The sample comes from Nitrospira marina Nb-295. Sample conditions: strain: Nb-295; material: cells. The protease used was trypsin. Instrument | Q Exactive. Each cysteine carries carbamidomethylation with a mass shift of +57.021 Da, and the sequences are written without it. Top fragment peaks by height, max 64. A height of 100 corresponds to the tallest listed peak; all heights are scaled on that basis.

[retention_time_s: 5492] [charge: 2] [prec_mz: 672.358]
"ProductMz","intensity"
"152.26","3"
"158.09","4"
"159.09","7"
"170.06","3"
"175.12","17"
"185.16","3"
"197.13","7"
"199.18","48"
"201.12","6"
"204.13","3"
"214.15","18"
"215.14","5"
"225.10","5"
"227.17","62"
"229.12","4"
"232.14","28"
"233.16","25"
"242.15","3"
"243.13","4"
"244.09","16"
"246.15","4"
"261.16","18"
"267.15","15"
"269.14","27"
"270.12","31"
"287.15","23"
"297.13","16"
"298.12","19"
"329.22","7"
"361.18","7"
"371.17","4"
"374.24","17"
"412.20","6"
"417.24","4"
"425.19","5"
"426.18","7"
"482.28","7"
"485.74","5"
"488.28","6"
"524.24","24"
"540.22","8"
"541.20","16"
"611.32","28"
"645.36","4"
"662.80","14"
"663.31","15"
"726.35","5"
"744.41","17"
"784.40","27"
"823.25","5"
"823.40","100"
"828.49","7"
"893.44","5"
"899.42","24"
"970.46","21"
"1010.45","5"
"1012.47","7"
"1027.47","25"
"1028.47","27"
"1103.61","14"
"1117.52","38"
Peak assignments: 175.12: y1 +R, 232.14: y2 +G, 482.28: y4 +HL, 611.32: y5 +E, 726.35: y6 +D, 823.40: y7 +P, 412.20: y7^2+, 970.46: y8 +F, 485.74: y8^2+, 1117.52: y9 +F, 227.17: b2 +IL, 374.24: b3 +F, 158.09: y1-17, 199.18: a2, 233.16: int. LF-28, 261.16: int. LF
Leading candidate: ILFFPDEHLGR
Confidence: almost certain, 99%
Formula: C64H94N16O16; Theoretical neutral mass: 1342.7034 Da; Share of listed intensity explained: 46%; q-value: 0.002